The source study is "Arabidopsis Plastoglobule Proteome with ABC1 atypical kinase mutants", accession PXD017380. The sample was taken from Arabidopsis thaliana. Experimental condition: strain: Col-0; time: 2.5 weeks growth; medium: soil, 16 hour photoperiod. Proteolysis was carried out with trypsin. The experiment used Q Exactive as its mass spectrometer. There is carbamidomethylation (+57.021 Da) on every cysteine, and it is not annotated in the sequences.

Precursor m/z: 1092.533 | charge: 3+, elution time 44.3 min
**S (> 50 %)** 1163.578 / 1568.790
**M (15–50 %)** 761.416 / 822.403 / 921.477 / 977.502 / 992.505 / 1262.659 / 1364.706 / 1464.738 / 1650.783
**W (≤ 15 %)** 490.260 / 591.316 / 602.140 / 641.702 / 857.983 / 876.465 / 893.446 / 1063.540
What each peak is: 490.260 -> y4; 591.316 -> y5; 761.416 -> y7; 977.502 -> y9; 1163.578 -> y10; 1262.659 -> y11; 1464.738 -> y13; 1650.783 -> y14; 822.403 -> b9; 921.477 -> b10; 992.505 -> b11; 1063.540 -> b12
Rank 1: VPPEEAGAAVAAESSTGTWTTVWTDGLTSLDR, 0.90
Modified residues: none | Chemical formula: C142H219N37O52 | Calculated mass: 3274.5630 Da | Intensity explained: 69% | Bonds covered: 12 of 31 | Observed mass: 3274.577 Da | Peptide ends: one end was not made by the enzyme | Residues whose order the peaks leave open: V1-A9, E13-T18, T24-D25, G26-L27, S29-R32